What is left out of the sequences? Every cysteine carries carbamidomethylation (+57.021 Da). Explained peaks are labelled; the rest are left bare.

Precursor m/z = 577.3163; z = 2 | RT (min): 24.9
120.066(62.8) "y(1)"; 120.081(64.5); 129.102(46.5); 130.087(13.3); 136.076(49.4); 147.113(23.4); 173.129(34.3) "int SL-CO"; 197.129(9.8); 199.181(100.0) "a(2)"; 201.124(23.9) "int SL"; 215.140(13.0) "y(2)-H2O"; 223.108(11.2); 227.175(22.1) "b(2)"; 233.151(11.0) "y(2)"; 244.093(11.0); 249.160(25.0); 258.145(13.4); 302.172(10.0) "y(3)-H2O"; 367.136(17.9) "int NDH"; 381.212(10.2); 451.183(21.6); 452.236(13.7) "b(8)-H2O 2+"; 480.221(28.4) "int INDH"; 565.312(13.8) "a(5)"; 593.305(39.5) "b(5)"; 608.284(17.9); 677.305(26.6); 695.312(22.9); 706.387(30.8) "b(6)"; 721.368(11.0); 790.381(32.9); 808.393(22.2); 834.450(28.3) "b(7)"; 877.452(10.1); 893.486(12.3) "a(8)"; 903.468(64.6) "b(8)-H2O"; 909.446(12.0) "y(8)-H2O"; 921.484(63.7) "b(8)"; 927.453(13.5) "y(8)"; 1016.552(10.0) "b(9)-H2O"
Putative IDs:
* IINDHIQSLT, 0.99
Error: +3.6 ppm
Share of listed intensity explained: 59%
Observed mass: 1152.618 Da

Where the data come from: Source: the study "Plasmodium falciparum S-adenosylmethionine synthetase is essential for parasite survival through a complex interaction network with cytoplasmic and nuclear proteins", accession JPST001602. Sample details: organism: Plasmodium falciparum; strain: NF54; extract: streptavidin pull-down of biotinylated proteins; method: nanoLC-MS/MS Orbitrap Exploris 480 DDA positive mode. Enzyme: trypsin. Fragmentation was carried out by HCD.